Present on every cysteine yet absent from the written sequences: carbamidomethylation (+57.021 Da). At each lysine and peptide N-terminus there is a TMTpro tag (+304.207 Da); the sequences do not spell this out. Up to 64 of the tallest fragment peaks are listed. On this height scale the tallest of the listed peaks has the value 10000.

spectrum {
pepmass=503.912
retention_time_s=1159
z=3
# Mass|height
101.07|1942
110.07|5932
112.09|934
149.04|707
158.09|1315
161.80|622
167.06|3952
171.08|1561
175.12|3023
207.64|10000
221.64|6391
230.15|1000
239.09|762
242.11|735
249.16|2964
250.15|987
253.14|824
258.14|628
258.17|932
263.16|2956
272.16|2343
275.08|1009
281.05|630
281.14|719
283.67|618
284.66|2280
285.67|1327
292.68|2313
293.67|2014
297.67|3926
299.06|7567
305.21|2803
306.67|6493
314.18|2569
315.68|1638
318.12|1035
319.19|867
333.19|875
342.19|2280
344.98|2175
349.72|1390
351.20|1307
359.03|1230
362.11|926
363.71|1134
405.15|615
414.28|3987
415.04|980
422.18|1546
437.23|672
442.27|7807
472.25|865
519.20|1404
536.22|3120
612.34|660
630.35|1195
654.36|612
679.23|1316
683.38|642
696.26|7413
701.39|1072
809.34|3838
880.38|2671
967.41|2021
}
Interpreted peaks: 175.12 y1; 422.18 y3; 536.22 y4; 696.26 y5; 809.34 y6; 880.38 y7; 967.41 y8; 442.27 b1; 221.64 b1^2; 272.16 b2^2; 630.35 b3; 315.68 b3^2; 701.39 b4; 351.20 b4^2; 158.09 y1-NH3; 318.12 y2-NH3; 405.15 y3-NH3; 519.20 y4-NH3; 679.23 y5-NH3; 263.16 b2-H2O^2; 612.34 b3-H2O; 306.67 b3-H2O^2; 683.38 b4-H2O; 342.19 b4-H2O^2; 414.28 a1; 275.08 internal-CN; 362.11 internal-CNS; 110.07 H immonium; 112.09 R-NH3 immonium; 305.21 cleaved tag
Best candidate: HTSALCNSCR
How sure: 99%
Mods: only the fixed ones
Molecular formula: C53[13C]7H101N19[15N]2O20S2
Explained intensity: 56%
Backbone bonds with an ion: 8 of 9
Protein: Talin-1 (TLN1, Q9Y490)
Position in protein: 1501-1510

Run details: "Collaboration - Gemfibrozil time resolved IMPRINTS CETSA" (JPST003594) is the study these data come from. Taxonomy: Homo sapiens. The sample: strain: PC3; fraction: 7. Protease used: trypsin. Recorded with HCD fragmentation (instrument: Q Exactive).